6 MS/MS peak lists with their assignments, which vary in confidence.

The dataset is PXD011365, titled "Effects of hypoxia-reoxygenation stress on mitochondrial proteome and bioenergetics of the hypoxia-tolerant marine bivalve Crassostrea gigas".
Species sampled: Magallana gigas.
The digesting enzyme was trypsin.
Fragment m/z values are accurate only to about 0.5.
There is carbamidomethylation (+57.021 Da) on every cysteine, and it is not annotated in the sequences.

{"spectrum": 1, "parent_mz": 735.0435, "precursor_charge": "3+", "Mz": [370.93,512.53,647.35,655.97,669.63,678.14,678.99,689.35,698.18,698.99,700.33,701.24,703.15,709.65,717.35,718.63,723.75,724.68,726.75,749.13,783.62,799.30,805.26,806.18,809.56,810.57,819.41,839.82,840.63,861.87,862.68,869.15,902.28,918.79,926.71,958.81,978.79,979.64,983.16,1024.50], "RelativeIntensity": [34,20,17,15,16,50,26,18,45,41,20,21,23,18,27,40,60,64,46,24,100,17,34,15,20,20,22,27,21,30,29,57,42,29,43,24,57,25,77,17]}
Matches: {"GDPVIIITGWKPGSGSTNTM(+15.99)R": "fairly high, 90%"}
Order taken from the database: G1-D2, P3-I5, I7-T8, W10-K11, P12-G13, S14-S16, T17-R21
Labelled peaks:
  869.15 y8
  512.53 y10^2
  669.63 y12^2
  698.18 y13^2
  805.26 y15^2
  861.87 y16^2
  678.14 y19^3
  809.56 b8
  783.62 b16^2

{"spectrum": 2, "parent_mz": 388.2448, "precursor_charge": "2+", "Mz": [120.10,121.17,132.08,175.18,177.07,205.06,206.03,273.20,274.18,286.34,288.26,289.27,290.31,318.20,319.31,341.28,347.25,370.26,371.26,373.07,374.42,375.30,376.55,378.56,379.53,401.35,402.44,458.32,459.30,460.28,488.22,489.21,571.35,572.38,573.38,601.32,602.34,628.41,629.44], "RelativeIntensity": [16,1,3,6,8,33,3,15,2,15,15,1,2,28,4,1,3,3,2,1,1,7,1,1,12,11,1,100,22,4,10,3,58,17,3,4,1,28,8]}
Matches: {"FGLGLIR": "high, 99%"}
Order taken from the database: none
Labelled peaks:
  175.18 y1
  288.26 y2
  401.35 y3
  458.32 y4
  571.35 y5
  286.34 y5^2
  628.41 y6
  205.06 b2
  318.20 b3
  375.30 b4
  488.22 b5
  601.32 b6
  177.07 a2
  347.25 a4
  379.53 precursor-18^2
  402.44 y3 13C
  459.30 y4 13C
  489.21 b5 13C
  572.38 y5 13C
  602.34 b6 13C
  629.44 y6 13C

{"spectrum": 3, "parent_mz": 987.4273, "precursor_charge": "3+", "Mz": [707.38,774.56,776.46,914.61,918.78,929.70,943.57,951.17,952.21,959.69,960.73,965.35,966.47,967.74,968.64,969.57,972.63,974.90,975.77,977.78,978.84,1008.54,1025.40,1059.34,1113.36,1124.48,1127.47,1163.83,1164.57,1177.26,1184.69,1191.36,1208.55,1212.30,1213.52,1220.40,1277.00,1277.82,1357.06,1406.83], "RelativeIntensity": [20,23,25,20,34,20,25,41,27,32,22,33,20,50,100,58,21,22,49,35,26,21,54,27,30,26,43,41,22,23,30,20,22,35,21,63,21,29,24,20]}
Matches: {"CQGDTPDYLCAAIENQVGNFGEICTK": "low, 60%"}
Labelled peaks:
  707.38 y6
  1025.40 y9
  1124.48 y10
  918.78 b16^2
  1127.47 b20^2
  1220.40 b22^2
  1277.00 b23^2
  1357.06 b24^2
  1008.54 y9-17
  959.69 b17-18^2
  968.64 y8 or b17^2

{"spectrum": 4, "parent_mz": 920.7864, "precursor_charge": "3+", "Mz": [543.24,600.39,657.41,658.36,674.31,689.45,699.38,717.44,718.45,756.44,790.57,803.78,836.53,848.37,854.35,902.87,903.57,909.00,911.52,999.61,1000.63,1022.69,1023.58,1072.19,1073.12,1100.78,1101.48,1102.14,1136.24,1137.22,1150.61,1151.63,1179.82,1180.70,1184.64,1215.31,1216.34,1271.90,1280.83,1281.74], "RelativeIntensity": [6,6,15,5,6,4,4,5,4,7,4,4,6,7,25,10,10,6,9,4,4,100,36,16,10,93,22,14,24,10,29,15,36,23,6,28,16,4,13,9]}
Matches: {"SIMASAGVPVIEGYHGEDQSNETLKK": "fairly high, 90%"}
Order taken from the database: S1-I2, G7-V8, P9-K26
Labelled peaks:
  1022.69 y18^2
  1100.78 y20^2
  1136.24 y21^2
  1179.82 y22^2
  1215.31 y23^2
  1280.83 y24^2
  854.35 y24^3
  717.44 b8
  543.24 b6-18
  699.38 b8-18
  689.45 a8
  1072.19 b21^2 or y19^2

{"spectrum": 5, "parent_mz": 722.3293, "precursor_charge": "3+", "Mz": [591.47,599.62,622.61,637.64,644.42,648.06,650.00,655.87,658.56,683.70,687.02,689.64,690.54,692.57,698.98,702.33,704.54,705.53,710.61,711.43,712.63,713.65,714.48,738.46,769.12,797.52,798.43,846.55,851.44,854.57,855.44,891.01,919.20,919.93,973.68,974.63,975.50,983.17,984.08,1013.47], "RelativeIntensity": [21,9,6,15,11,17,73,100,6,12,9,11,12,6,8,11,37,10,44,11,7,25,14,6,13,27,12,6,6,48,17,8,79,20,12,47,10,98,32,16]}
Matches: {"AEQENGELLSEDERMEASK": "fairly high, 90%"}
Order taken from the database: S10-D12, E13-K19
Labelled peaks:
  591.47 y10^2
  648.06 y11^2
  704.54 y12^2
  769.12 y13^2
  797.52 y14^2
  854.57 y15^2
  919.20 y16^2
  983.17 y17^2
  655.87 y17^3
  698.98 y18^3
  658.56 b12^2

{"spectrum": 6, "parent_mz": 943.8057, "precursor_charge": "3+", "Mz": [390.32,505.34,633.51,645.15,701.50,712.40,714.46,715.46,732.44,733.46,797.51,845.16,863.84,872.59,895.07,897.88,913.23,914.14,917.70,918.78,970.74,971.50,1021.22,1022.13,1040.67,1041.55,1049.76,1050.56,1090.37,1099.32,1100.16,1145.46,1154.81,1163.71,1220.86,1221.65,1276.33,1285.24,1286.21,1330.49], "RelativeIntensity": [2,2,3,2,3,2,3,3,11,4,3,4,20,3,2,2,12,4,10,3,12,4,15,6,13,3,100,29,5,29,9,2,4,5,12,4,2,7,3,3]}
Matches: {"FLEDQVGTDVPQVIWDELNAQEKR": "fairly high, 90%"}
Order taken from the database: F1-L2, D9-V10, P11-V13, I14-R24
Labelled peaks:
  701.50 y11^2
  863.84 y14^2
  970.74 y16^2
  1021.22 y17^2
  1049.76 y18^2
  1099.32 y19^2
  1220.86 y21^2
  1285.24 y22^2
  390.32 b3
  505.34 b4
  732.44 b6
  1040.67 y18-18^2
  913.23 y15^2 or b16-18^2
  733.46 b6 13C